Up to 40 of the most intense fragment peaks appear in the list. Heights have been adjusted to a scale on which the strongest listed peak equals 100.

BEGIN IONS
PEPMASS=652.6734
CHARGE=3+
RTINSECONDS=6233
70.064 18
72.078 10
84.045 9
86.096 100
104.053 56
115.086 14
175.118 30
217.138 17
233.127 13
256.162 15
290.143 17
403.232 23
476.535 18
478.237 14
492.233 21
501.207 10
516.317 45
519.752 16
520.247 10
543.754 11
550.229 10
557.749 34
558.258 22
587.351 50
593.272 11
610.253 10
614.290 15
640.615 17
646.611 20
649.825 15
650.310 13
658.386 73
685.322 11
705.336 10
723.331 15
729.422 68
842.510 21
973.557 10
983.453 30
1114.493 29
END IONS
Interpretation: AQADHSLPYMLAAALIDR (prob. 99%)
Monoisotopic mass: 1954.9935 Da | Share of listed intensity explained: 76% | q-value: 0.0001 | Protein match: 2-methylcitrate dehydratase (prpD, I3R9U2) | Protein positions: 317-334 | Residues whose order the peaks leave open: A1-S6, P8-Y9
Identified fragments: 70.064 is P immonium; 84.045 is Q-NH3 immonium; 86.096 is L/I immonium; 104.053 is M immonium; 175.118 is y1; 256.162 is internal LAA; 290.143 is y2; 403.232 is y3; 492.233 is b9++; 516.317 is y4; 557.749 is b10++; 587.351 is y5; 610.253 is b6; 614.290 is b11++; 649.825 is b12++; 658.386 is y6; 685.322 is b13++; 705.336 is b7-H2O; 723.331 is b7; 729.422 is y7; 842.510 is y8; 973.557 is y9; 983.453 is b9; 1114.493 is b10

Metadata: The sample comes from Haloferax mediterranei ATCC 33500. Sample conditions: strain: R-4 (ATCC 33500); material: membrane fraction (detergent micelles); genotype: wild type; treatment: anaerobic with 50 mM nitrate (denitrifying); time: 6 days anaerobic incubation; medium: 20% salt water with 0.5% yeast extract; extract: Triton X-100 solubilised membrane proteins; method: reversed-phase peptide LC, positive ESI QTOF, Auto MS/MS. Proteolysis was carried out with trypsin. Fragmentation was done with CID.